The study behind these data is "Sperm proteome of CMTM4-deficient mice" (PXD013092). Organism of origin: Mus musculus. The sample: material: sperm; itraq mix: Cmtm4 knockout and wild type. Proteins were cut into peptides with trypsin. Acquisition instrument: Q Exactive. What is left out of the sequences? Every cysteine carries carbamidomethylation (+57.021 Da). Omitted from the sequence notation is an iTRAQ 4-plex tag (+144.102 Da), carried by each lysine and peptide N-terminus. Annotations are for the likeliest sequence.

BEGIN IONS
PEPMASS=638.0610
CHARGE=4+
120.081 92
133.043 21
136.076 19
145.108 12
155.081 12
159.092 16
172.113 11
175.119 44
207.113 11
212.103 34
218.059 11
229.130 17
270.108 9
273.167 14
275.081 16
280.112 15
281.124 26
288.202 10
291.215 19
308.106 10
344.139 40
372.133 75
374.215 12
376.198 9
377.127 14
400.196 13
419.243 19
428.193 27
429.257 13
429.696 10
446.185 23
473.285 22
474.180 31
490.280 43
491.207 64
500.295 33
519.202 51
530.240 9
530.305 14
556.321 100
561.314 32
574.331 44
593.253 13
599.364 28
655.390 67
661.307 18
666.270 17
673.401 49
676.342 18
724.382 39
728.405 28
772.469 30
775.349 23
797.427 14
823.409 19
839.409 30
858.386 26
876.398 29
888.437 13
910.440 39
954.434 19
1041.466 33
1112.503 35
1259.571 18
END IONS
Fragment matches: 175.119 (y1) | 288.202 (y2) | 419.243 (y3) | 490.280 (y4) | 724.382 (y6) | 839.409 (y7) | 954.434 (y8) | 1041.466 (y9) | 1112.503 (y10) | 1259.571 (y11) | 273.167 (b1) | 374.215 (b2) | 473.285 (b3) | 574.331 (b4) | 673.401 (b5) | 772.469 (b6) | 556.321 (b4-H2O) | 655.390 (b5-H2O) | 155.081 (int(PG)) | 212.103 (int(PGG)) | 218.059 (int(GC)) | 275.081 (int(GGC)) | 280.112 (int(CF-CO)) | 308.106 (int(CF)) | 372.133 (int(PGGC)) | 519.202 (int(PGGCF)) | 666.270 (int(PGGCFF)) | 120.081 (Imm-F) | 133.043 (Imm-C(cam)) | 145.108 (cleaved tag)
Leading candidate: QTVTVVPGGCFFASDDSFAMIR
Confidence: confident
Modified residues: only the fixed ones
Elemental formula: C110[13C]3H173N28[15N]O34S2
Precursor error: -2.5 ppm
Share of listed intensity explained: 58%
Backbone bonds with an ion: 16 of 21
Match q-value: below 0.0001
Precursor neutral mass: 2548.215 Da
Residues the ladder does not order: P7-F11, S17-F18